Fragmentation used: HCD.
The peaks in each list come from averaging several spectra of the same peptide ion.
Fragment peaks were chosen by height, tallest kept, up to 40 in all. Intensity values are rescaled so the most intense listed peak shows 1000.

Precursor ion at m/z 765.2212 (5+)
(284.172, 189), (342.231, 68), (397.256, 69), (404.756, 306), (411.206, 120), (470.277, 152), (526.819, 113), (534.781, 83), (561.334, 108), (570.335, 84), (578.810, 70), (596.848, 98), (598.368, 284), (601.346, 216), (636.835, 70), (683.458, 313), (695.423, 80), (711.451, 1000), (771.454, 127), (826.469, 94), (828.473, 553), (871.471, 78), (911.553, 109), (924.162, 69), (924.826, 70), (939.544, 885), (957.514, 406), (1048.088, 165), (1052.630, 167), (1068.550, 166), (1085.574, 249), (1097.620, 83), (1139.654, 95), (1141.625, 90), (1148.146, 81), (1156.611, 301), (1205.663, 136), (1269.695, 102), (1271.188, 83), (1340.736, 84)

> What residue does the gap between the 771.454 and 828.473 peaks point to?
The gap is 57.019, which matches glycine (G), residue mass 57.021.

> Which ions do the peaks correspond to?
b6+ (711.451), b8+ (939.544), y8+ (828.473), y9+ (957.514), a6+ (683.458), b7++ (404.756), y11+ (1156.611), b5+ (598.368), y10+ (1085.574), y5+ (601.346), y2+ (284.172), b9+ (1052.630), y10-NH3+ (1068.550), y20++ (1048.088), b8++ (470.277), y23++ (1205.663), y7+ (771.454), b9++ (526.819), a8+ (911.553), b10-H2O++ (561.334), y12+ (1269.695), b11-H2O++ (596.848), b10+ (1139.654), y13+ (1340.736), b10++ (570.335), y24++ (1271.188), y10-NH3++ (534.781), y21++ (1097.620), y22++ (1148.146), y25+++ (871.471), y11++ (578.810), y27+++ (924.162), y3+ (397.256)

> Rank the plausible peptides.
TIRLNIPMLSAAMDTVTEARLAIALAQEGGIGFIHK (confidence 99%)

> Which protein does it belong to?
Inosine-5'-monophosphate dehydrogenase (guaB, P0ADG7), residues 37 to 72.

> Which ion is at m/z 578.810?
That peak, m/z 578.810, is y11++: the last 11 residues (AQEGGIGFIHK), charge 2+.